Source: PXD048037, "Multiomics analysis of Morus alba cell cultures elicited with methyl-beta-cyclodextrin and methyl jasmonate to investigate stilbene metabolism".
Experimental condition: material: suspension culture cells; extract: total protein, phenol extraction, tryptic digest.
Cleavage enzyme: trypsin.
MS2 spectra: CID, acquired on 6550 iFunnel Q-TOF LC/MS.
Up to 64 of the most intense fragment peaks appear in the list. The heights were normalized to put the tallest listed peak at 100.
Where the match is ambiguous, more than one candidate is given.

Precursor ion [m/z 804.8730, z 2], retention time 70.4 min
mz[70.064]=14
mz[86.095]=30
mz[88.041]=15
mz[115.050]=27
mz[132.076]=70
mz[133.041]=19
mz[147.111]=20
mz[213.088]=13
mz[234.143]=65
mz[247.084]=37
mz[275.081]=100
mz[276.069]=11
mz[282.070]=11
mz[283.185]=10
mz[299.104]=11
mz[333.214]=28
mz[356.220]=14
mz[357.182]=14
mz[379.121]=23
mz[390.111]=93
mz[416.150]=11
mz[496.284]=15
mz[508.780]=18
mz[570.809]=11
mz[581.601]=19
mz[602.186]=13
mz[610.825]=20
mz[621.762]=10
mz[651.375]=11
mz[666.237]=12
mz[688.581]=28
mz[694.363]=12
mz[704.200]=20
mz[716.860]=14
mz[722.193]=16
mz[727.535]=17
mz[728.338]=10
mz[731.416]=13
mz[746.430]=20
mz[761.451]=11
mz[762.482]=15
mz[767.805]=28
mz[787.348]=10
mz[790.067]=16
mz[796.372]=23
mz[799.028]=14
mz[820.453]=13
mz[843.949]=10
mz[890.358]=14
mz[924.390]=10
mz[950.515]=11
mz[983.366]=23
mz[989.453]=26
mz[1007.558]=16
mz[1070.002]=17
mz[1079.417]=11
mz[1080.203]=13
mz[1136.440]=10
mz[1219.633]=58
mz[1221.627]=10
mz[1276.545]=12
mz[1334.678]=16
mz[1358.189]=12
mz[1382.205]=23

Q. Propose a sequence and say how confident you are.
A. NC(+57.02)DPDGPLMLYVSK
Assignment confidence: 0.99
Alternative assignments: none

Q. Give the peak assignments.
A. 70.064 is immonium P, 86.095 is immonium L/I, 88.041 is immonium D, 147.111 is y1, 213.088 is internal-DP, 234.143 is y2, 247.084 is a2, 275.081 is b2, 333.214 is y3, 390.111 is b3, 496.284 is y4, 602.186 is b5, 796.372 is p-NH3²⁺, 983.366 is b9-NH3, 1007.558 is y9, 1219.633 is y11, 1276.545 is b11, 1334.678 is y12

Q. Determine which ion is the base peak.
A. You are looking at b2 at m/z 275.081, which corresponds to the first 2 residues (NC), charge 1+.

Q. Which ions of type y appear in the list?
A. y1, y2, y3, y4, y9, y11 and y12.

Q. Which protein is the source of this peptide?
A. Elongation factor 2 (L484_016271, W9R0F3, Morus notabilis), residues 407 to 420.